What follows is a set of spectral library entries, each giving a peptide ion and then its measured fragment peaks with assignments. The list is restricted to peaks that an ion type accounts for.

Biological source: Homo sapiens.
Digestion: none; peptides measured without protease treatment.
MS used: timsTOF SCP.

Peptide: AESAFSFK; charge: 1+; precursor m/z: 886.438
1. 341.147/17 <b4-H2O>
2. 359.157/17 <b4>
3. 381.213/63 <y3>
4. 435.189/15 <int(ESAF)>
5. 528.284/31 <y4>
6. 575.251/21 <b6-H2O>
7. 593.260/30 <b6>
8. 599.322/80 <y5>
9. 686.352/100 <y6>
Reliability: 99%

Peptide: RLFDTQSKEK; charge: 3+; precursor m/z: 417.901
1. 270.196/3 <b2>
2. 404.253/4 <y3>
3. 411.895/5 <p-H2O^3>
4. 491.284/28 <y4>
5. 532.288/44 <b4>
6. 602.313/12 <y5-NH3>
7. 605.337/5 <a5>
8. 615.325/8 <b5-H2O>
9. 619.341/14 <y5>
10. 633.339/12 <b5>
11. 720.389/8 <y6>
12. 1088.550/5 <b9-NH3>
13. 1105.564/11 <b9>
14. 1251.670/100 <p>
Reliability: 99%

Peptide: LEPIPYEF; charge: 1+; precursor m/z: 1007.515
1. 233.131/4 <int(PY-CO)>
2. 243.134/1 <b2>
3. 261.125/9 <int(PY)>
4. 277.121/3 <y2-H2O>
5. 293.112/1 <int(YE)>
6. 295.129/4 <y2>
7. 340.187/9 <b3>
8. 390.169/25 <int(PYE)>
9. 453.270/4 <b4>
10. 458.192/5 <y3>
11. 471.260/2 <int(PIPY)>
12. 503.253/3 <int(IPYE)>
13. 537.232/2 <y4-H2O>
14. 550.330/2 <b5>
15. 555.246/100 <y4>
16. 600.306/9 <int(PIPYE)>
17. 668.330/3 <y5>
18. 765.383/28 <y6>
19. 814.440/2 <a7>
20. 842.434/1 <b7>
Reliability: 99%

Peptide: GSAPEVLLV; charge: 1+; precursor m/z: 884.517
1. 227.106/7 <int(PE)>
2. 326.175/19 <int(PEV)>
3. 397.208/14 <int(APEV)>
4. 439.258/41 <int(PEVL)>
5. 442.198/23 <b5>
6. 513.268/19 <a6>
7. 523.251/49 <b6-H2O>
8. 541.263/60 <b6>
9. 552.346/26 <int(PEVLL)>
10. 626.354/45 <a7>
11. 636.335/46 <b7-H2O>
12. 654.348/100 <b7>
13. 669.421/60 <y6>
14. 739.437/32 <a8>
15. 749.424/26 <b8-H2O>
16. 767.432/43 <b8>
17. 866.496/12 <p-H2O>
Reliability: 99%

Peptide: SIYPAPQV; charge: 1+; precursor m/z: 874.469
1. 226.121/6 <int(PQ)>
2. 246.147/1 <y2>
3. 332.163/2 <int(YPA)>
4. 343.200/69 <y3>
5. 364.189/8 <b3>
6. 394.211/4 <int(PAPQ)>
7. 414.235/2 <y4>
8. 461.245/6 <b4>
9. 504.282/3 <a5>
10. 511.289/100 <y5>
11. 514.264/4 <b5-H2O>
12. 532.277/12 <b5>
13. 629.333/4 <b6>
14. 674.350/43 <y6>
15. 739.376/2 <b7-H2O>
16. 757.398/7 <b7>
17. 758.392/2 <b7 iso1>
18. 856.452/4 <p-H2O>
Reliability: 99%